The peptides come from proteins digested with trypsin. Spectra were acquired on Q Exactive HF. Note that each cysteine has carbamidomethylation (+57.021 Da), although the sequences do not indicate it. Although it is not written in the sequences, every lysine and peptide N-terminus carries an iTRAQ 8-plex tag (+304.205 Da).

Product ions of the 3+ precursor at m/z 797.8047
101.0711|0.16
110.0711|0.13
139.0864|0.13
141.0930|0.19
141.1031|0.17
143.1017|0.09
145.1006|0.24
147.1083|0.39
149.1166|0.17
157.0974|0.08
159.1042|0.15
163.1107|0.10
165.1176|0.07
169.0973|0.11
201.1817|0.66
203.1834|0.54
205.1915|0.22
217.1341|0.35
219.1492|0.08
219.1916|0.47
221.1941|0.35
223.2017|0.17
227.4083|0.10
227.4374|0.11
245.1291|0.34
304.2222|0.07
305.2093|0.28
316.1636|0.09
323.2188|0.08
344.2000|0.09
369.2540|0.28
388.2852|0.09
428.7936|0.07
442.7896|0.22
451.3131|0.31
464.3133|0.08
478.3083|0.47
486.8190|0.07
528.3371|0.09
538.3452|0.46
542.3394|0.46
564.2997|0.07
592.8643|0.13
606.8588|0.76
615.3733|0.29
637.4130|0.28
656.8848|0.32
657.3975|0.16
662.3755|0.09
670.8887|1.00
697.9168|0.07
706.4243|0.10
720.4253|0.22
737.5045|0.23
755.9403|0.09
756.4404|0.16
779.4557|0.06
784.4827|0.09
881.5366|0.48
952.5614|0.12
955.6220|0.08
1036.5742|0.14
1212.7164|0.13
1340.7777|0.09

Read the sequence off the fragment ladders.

With m/z 797.8047 and charge 3+, the precursor has a neutral mass of 2390.392 Da.

The y series goes from the C-terminus, and its starting value is water plus a proton (19.018):
y1 451.3131: +432.2953 = K(+304.21)
y2 538.3452: +87.0321 = S
y3 637.4130: +99.0678 = V
y4 784.4827: +147.0697 = F
y5 881.5366: +97.0539 = P
y6 952.5614: +71.0248 = A
Gap between the last y ion and the whole peptide (MH+): 1438.84 = residues left unassigned

b series read N-terminus first; origin at a proton (1.007):
b1 737.5045: +736.4972 = K(+304.21) with the terminal +304.21
b3 955.6220: +218.1175 = a gap that could be A + F
b5 1212.7164: +257.0944 = a gap that could be C(+57.02) + P, or E + Q
b6 1340.7777: +128.0613 = Q

Between the cleavages of b 1340.7777 and y 952.5614, by the precursor mass: 99.07 = V

Combined: K[gap 218.1175][gap 257.0944]QVAPFVSK. These steps give only the mass of each gap.

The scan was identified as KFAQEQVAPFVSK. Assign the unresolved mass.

218.1175 = FA (calculated 218.106)
257.0944 = QE (calculated 257.101)
Whole peptide: calculated 2390.409 Da, measured 2390.392.

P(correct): 99%
Fragment annotation: y1 at 451.3131, y2 at 538.3452, y3 at 637.4130, y4 at 784.4827, y5 at 881.5366, y6 at 952.5614, b1 at 737.5045, b1²⁺ at 369.2540, b2²⁺ at 442.7896, b3 at 955.6220, b3²⁺ at 478.3083, b4²⁺ at 542.3394, b5 at 1212.7164, b5²⁺ at 606.8588, b6 at 1340.7777, b6²⁺ at 670.8887, b7²⁺ at 720.4253, b8²⁺ at 755.9403, b6-NH3²⁺ at 662.3755, internal AP at 169.0973, internal PF-CO at 217.1341, internal PF at 245.1291, internal APF at 316.1636, Imm-Q at 101.0711, intact tag at 305.2093